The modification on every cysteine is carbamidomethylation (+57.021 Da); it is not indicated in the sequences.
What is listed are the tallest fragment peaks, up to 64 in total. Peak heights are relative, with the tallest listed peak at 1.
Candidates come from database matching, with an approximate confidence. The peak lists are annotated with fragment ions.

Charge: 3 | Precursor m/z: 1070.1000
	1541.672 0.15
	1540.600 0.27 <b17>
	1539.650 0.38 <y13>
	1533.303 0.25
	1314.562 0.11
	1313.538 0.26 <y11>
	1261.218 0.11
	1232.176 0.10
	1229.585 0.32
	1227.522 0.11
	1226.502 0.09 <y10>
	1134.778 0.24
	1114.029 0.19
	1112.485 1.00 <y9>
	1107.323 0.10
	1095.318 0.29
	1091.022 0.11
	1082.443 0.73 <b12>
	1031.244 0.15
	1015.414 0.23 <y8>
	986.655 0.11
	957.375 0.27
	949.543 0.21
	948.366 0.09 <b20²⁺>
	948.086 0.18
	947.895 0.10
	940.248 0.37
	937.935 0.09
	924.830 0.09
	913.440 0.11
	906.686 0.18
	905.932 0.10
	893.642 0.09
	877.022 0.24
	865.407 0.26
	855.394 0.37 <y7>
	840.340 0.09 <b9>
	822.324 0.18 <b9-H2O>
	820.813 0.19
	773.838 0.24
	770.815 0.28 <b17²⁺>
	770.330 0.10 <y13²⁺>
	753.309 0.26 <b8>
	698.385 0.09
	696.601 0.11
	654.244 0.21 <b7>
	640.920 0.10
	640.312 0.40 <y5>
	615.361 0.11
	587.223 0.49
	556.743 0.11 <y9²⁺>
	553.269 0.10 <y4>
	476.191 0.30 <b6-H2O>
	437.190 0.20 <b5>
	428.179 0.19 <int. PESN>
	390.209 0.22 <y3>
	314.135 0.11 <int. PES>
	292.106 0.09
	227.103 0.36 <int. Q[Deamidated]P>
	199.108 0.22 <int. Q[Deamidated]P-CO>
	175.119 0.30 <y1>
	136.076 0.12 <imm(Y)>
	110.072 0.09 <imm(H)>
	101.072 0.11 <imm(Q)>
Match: GGQGHGCVSGGQPSGCGQ[Deamidated]PESNPCSQSYSQR (85%); else GGQGHGCVSGGQPSGCGQPESNPCSQSYSQR with an M+1 precursor (15%)
Either deamidation, or the instrument picked a heavier isotope.
Modifications: deamidation on Q18
Intensity explained: 55%
Bond coverage: 16 of 30

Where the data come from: The sample is from Homo sapiens. Protease used: trypsin. Peptides were fragmented with HCD.